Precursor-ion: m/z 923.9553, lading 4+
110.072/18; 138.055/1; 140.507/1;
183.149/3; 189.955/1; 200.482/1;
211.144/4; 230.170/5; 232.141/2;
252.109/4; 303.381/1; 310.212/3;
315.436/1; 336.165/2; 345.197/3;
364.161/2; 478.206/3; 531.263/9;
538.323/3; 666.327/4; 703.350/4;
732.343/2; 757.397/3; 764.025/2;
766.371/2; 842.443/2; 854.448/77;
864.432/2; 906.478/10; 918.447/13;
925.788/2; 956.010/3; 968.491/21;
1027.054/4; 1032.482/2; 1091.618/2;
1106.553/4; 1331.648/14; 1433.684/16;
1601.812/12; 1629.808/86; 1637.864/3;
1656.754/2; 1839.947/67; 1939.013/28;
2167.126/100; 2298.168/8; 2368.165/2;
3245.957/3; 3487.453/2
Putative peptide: [+229.1629]-DADSTEFRPNAPVPLVIDMPEHNPGNLGGTM[+15.9949]R - strong, 90%
Modifications: a TMT 6/10/11-plex tag on the N-terminus and oxidation on M31; Chemical formula: C155[13C]4H251N44[15N]O52S2; Calculated monoisotopic mass: 3691.7926 Da; Matched intensity: 89%; Protein: CTP synthase 2 (CTPS2, Q9NRF8); Residues: 418-449; Residues whose order the peaks leave open: A2-D3, S4-A11, P12-V13, P14-L15, I17-D18, P20-H22, P24-R32
Peak annotations: 110.072 = immonium H, 183.149 = internal-PL-CO, 211.144 = internal-PL, 230.170 = intact tag, 252.109 = internal-HN, 310.212 = internal-VPL, 345.197 = b1+, 364.161 = internal-PEH, 478.206 = internal-PEHN, 531.263 = b3+, 538.323 = internal-PLVID, 757.397 = y8-CH4SO+, 854.448 = y9-CH4SO+, 918.447 = y9+, 925.788 = b23+++, 968.491 = y10-CH4SO+, 1032.482 = y10+, 1331.648 = y13-CH4SO+, 1433.684 = b11+, 1601.812 = a13+, 1629.808 = b13+, 1839.947 = b15+, 1939.013 = b16+, 2167.126 = b18+, 2298.168 = b19+

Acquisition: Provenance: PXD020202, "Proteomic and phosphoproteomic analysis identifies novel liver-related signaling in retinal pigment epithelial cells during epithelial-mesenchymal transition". Sample species: Homo sapiens. Recorded for this sample: strain: hiPSC-derived retinal pigment epithelium (from IMR-90 fibroblast iPSCs); material: cells. The proteins underwent trypsin digestion. These spectra were measured on Q Exactive. Fragments with a clear isotope pattern were recalculated as singly charged ions.